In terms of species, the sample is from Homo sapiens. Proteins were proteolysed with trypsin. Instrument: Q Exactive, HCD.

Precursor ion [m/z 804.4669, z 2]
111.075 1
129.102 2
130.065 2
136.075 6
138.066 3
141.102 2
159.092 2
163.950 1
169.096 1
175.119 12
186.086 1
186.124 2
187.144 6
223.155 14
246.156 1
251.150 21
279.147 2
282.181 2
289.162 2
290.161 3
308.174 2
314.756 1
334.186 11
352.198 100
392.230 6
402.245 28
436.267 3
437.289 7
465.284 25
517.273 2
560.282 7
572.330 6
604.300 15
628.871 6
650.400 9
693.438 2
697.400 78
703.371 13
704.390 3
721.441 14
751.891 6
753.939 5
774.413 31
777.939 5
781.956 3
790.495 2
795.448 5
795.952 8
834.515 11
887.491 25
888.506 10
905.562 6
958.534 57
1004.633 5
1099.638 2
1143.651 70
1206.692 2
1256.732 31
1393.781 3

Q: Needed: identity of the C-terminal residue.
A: R, that is, arginine.

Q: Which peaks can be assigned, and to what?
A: 175.119 y1; 187.144 a2; 223.155 LH-CO internal; 251.150 LH internal; 289.162 y2; 334.186 b3-H2O; 352.198 b3; 402.245 y3; 436.267 HIK(cam) internal; 437.289 a4; 465.284 b4; 517.273 y4; 572.330 y10²⁺; 604.300 y5; 628.871 y11²⁺; 650.400 b5; 693.438 a6; 697.400 y12²⁺; 703.371 y6; 721.441 b6; 753.939 y13²⁺; 774.413 y7; 795.448 prec-H2O²⁺; 795.952 prec-NH3²⁺; 834.515 b7; 887.491 y8; 905.562 b8; 958.534 y9; 1004.633 b9; 1143.651 y10; 1206.692 b11; 1256.732 y11; 1393.781 y12

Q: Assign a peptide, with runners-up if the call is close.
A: {"TLHIK(cam)ALAVSDLNR": "strong, 90%"}